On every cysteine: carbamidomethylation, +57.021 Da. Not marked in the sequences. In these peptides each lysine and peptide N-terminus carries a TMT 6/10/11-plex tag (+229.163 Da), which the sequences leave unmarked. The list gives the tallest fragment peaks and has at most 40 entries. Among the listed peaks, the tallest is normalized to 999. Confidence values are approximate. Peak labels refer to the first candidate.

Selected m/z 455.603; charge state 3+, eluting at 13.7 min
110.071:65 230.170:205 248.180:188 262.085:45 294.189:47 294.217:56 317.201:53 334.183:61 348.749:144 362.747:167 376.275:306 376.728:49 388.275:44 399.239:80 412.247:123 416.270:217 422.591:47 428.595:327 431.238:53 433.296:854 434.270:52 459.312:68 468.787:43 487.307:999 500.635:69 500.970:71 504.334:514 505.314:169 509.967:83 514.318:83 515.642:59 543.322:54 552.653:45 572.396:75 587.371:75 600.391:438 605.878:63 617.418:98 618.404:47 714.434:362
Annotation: y(1)+ (376.275), y(2)+ (433.296), y(3)+ (504.334), b(1)+ (317.201), b(2)+ (416.270), b(3)+ (487.307), b(4)+ (600.391), b(5)+ (714.434), y(4)-CH4SO+ (587.371), y(6)-NH3++ (431.238), a(2)+ (388.275), a(3)+ (459.312), a(4)+ (572.396), precursor-CH4SO+++ (434.270), int. NM(+15.99) (262.085), tag ion (230.170)
Candidate: SVAINM(+15.99)AGK (firm)
PTMs: oxidation on M6
Formula: C53[13C]8H107N13[15N]2O17S
Theoretical neutral mass: 1363.7899 Da
Matched intensity: 66%
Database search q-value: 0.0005
Organism: Chaetomium thermophilum
Precursor neutral mass: 1363.787 Da

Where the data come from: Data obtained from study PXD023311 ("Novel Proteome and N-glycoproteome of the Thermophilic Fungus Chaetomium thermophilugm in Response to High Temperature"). Species of origin: Thermochaetoides thermophila. Sample details: strain: CGMCC 3.17990; material: mycelium; medium: CCM medium; time: 3 days growth; temperature: 30, 50 and 55 °C mixed in one TMT set; fraction: 16. Proteins were digested with trypsin. MS/MS on Q Exactive Plus, fragmentation by HCD.